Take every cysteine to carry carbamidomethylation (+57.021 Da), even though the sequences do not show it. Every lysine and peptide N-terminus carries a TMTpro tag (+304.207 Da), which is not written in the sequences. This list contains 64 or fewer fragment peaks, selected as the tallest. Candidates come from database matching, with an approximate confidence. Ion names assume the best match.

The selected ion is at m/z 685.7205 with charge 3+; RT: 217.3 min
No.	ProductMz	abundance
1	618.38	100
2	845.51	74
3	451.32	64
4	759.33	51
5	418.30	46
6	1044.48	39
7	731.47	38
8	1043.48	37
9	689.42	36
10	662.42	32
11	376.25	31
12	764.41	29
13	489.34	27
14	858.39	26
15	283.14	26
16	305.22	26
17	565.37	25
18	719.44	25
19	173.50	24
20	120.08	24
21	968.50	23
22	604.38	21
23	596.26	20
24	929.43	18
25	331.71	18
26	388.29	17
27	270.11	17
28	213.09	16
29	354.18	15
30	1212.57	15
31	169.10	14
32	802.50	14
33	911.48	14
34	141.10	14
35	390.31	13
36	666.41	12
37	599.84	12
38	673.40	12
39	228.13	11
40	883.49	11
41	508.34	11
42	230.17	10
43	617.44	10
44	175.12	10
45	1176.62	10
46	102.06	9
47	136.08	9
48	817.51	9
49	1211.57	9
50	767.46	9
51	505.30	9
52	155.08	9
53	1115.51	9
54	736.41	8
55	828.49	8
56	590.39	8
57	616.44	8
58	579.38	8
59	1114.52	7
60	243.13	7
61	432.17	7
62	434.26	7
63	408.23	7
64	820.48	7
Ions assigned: 451.32: y1, 579.38: y2, 666.41: y3, 767.46: y4, 434.26: b1, 505.30: b2, 618.38: b3, 689.42: b4, 802.50: b5, 590.39: a3, 102.06: immonium E, 305.22: intact tag
Rank 1: EALALEEDLTSQK
Confidence: almost certain, 99%
Mods: only the fixed ones
Calculated monoisotopic mass: 2054.1392 Da
Precursor mass error: +0.2 ppm
Intensity explained: 23%
Bonds covered: 9 of 12
Source protein: Rho guanine nucleotide exchange factor 40 (Arhgef40, Q3UPH7)
Position in protein: 838-850
Organism: Mus musculus
Observed mass: 2054.140 Da
Likely co-fragmented peptide: AIELNPANAVYFCNR, charge 3, m/z 686.03; its peaks: 175.12: y1, 489.34: b2, 596.26: y4, 731.47: b4, 759.33: y5, 845.51: b5, 858.39: y6, 929.43: y7, 1043.48: y8, 1114.52: y9, 1211.57: y10

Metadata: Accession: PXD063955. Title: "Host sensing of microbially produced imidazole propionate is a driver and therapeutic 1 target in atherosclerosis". The sample material stems from Mus musculus. The digest was prepared with trypsin. Which instrument and fragmentation? Orbitrap Fusion and HCD.